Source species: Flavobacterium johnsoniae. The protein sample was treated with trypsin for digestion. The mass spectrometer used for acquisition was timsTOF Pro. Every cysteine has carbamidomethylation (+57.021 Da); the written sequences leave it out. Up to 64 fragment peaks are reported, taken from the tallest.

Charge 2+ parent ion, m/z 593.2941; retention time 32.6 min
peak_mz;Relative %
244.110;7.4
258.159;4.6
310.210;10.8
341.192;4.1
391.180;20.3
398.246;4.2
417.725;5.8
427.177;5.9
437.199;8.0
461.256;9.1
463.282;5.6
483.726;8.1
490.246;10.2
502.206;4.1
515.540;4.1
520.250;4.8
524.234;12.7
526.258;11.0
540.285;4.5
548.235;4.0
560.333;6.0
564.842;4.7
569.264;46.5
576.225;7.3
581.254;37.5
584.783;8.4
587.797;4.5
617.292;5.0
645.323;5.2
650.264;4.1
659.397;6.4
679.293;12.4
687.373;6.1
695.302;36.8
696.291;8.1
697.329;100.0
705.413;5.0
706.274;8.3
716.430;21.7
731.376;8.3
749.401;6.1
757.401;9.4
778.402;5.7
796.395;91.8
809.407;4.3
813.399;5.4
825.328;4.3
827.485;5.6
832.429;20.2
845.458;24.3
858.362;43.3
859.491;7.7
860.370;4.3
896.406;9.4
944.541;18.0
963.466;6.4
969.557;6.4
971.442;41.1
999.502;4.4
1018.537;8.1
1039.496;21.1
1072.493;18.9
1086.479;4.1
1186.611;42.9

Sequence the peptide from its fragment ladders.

The precursor ion at m/z 593.2941 carries charge 2+, so its neutral mass is 1184.574 Da.

Series: y; read from: C-terminus; start: water plus a proton (19.018):
y? 437.199: +418.181 = an unassigned stretch
y? 524.234: +87.035 = S
y? 581.254: +57.020 = G
y? 695.302: +114.048 = N
y? 858.362: +163.060 = Y
y? 971.442: +113.080 = L/I
y? 1072.493: +101.051 = T
Last y ion to whole peptide (MH+): 113.09 = L/I

Sequence with mass gaps: LTLYNGS[gap 418.181]. Leu and Ile weigh the same, so both are written L.

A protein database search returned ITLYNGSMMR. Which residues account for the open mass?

418.181 = MMR (calculated 418.182)
Calculated mass 1184.568 Da; observed 1184.574 Da.

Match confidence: confident, 99%
What each peak is:
ion	m/z
y3	437.199
y4	524.234
y5	581.254
y6	695.302
y7	858.362
y8	971.442
y9	1072.493
b3-H2O	310.210
b6-NH3	645.323
b7-H2O	731.376
p-NH3++	584.783